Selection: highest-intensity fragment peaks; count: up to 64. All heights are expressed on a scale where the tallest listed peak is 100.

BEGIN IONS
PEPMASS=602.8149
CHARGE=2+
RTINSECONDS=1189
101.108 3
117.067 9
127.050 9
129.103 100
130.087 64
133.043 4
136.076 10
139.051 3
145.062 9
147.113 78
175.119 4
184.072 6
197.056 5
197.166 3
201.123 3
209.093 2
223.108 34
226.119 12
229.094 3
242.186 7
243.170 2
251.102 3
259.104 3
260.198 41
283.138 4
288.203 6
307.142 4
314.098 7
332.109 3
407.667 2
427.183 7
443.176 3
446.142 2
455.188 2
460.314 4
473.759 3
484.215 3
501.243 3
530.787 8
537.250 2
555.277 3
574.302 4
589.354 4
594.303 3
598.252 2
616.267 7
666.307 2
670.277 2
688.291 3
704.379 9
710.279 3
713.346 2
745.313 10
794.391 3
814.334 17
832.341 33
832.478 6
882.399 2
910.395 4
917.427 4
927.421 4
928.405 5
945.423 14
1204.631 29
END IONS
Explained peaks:
ion	m/z
y1	147.11
y2	260.20
y4	460.31
y5	589.35
y6	704.38
y7	832.48
y8(2+)	473.76
y10(2+)	530.79
y11(2+)	574.30
b2	145.06
b4	259.10
b6	501.24
b7	616.27
b8	745.31
b9	832.34
b10	945.42
y1-H2O	129.10
y1-NH3	130.09
y2-H2O	242.19
y2-NH3	243.17
b2-H2O	127.05
b3-H2O	184.07
b6-NH3	484.22
b7-H2O	598.25
b9-H2O	814.33
b9-H2O(2+)	407.67
b10-H2O	927.42
b10-NH3	928.41
a2	117.07
a10	917.43
prec-NH3(2+)	594.30
int. SI	201.12
int. GGN	229.09
int. DES-H2O	314.10
int. DES	332.11
immonium K	101.11
Putative peptide: GSGGNKDESILK
Match probability: 99%
Next best: n/a
Modifications: none; Elemental formula: C49H85N15O20; Precursor mass error: +4.7 ppm; Cleavages seen: 10 of 11; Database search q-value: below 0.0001; From protein: Phosphate acetyltransferase (pta, A0A0B7GS72); Residues: 215-226; Precursor neutral mass: 1203.615 Da

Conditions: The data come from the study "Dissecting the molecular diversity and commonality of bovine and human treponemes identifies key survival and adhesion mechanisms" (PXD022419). Proteins were proteolysed with trypsin. Acquisition was done on Q Exactive.